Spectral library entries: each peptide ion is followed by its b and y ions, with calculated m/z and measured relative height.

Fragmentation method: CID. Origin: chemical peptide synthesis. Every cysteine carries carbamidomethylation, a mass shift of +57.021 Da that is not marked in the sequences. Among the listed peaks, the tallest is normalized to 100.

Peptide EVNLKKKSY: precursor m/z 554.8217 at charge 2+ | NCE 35
182.081 18 y1
229.118 4 b2
269.113 38 y2
343.161 17 b3
356.721 6 b6++
383.745 4 y6++
397.208 29 y3
420.769 50 b7++
440.766 68 y7++
456.245 30 b4
464.285 100 b8++
490.300 63 y8++
525.303 36 y4
584.340 6 b5
653.398 29 y5
712.435 28 b6
766.482 9 y6
840.530 60 b7
880.525 21 y7
927.562 8 b8

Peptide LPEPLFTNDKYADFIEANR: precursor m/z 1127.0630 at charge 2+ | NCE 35
360.199 3 y3
437.239 1 b4
489.242 5 y4
550.324 2 b5
602.326 3 y5
697.392 3 b6
749.394 34 y6
778.871 2 y13++
852.405 7 y14++
864.421 8 y7
908.947 2 y15++
912.483 2 b8
935.458 13 y8
957.473 100 y16++
1021.995 11 y17++
1027.510 14 b9
1070.521 17 y18++
1098.521 17 y9
1155.604 3 b10
1226.616 24 y10
1318.668 3 b11
1341.643 6 y11
1389.705 2 b12
1455.686 8 y12
1504.732 14 b13
1556.734 14 y13
1703.802 6 y14
1764.884 2 b15
1893.927 2 b16
1913.939 3 y16

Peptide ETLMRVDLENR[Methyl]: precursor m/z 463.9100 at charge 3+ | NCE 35
189.135 2 y1
216.614 2 y3++
231.098 2 b2
273.156 14 y4++
303.178 20 y2
330.669 6 y5++
344.182 1 b3
365.699 1 b6++
380.203 7 y6++
423.213 2 b7++
432.220 33 y3
458.254 100 y7++
479.755 4 b8++
523.774 22 y8++
544.276 2 b9++
545.304 29 y4
580.316 11 y9++
601.298 10 b10++
630.840 2 y10++
631.323 2 b5
660.331 26 y5
730.392 1 b6
759.400 4 y6

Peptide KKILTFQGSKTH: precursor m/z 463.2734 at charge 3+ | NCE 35
156.077 10 y1
257.197 5 b2
265.140 4 y5++
329.169 7 y6++
366.244 7 b6++
370.281 6 b3
385.219 7 y3
402.704 11 y7++
430.274 24 b7++
453.227 19 y8++
472.251 4 y4
483.365 4 b4
509.769 9 y9++
529.273 41 y5
566.348 45 b10++
584.413 6 b5
616.872 14 b11++
630.359 100 y11++
657.331 5 y6
731.481 6 b6
804.400 1 y7
859.540 1 b7
905.448 2 y8